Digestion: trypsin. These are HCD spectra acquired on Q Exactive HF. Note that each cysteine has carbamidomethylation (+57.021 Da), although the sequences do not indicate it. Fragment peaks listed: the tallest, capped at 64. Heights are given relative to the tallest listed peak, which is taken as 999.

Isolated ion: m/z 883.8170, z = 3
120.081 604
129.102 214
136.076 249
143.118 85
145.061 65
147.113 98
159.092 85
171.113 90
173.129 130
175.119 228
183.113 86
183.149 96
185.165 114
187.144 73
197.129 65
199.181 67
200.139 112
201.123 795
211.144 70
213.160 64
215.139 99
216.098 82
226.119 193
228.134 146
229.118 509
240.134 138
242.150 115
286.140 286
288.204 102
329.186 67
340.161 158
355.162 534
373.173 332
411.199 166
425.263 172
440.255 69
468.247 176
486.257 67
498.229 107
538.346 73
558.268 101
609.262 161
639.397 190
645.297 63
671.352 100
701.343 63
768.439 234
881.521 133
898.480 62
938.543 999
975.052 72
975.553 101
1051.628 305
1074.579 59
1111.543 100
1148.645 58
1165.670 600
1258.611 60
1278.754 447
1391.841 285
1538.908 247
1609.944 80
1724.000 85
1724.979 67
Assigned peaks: 175.119 is y1, 288.204 is y2, 425.263 is y3, 538.346 is y4, 639.397 is y5, 768.439 is y6, 881.521 is y7, 938.543 is y8, 1051.628 is y9, 1165.670 is y10, 1278.754 is y11, 1391.841 is y12, 1538.908 is y13, 1609.944 is y14, 1724.000 is y15, 975.052 is y17²⁺, 229.118 is b2, 286.140 is b3, 373.173 is b4, 486.257 is b5, 701.343 is b7, 1111.543 is b11, 1258.611 is b12, 1148.645 is y10-NH3, 355.162 is b4-H2O, 468.247 is b5-H2O, 201.123 is a2, 143.118 is LG-CO internal, 145.061 is GS internal, 171.113 is LG internal, 187.144 is TL-CO internal, 197.129 is TL-H2O internal, 200.139 is LN-CO internal, 215.139 is TL internal, 216.098 is QS internal, 226.119 is PQ internal, 228.134 is LN internal, 242.150 is IQ internal, 340.161 is PQN internal, 411.199 is PQNA internal, 558.268 is PQNAF internal, 671.352 is PQNAFL internal, 120.081 is F immonium, 975.553 is y17²⁺ iso1
Hits:
1. DLGSIQSPQNAFLLNLGLETLHLR (near certain, 99%)
Mods: none; Theoretical neutral mass: 2648.4286 Da; Error: +0.2 ppm; Matched intensity: 82%; Observed mass: 2648.429 Da; Residues whose order the peaks leave open: D1-L2, Q6-S7, P8-Q9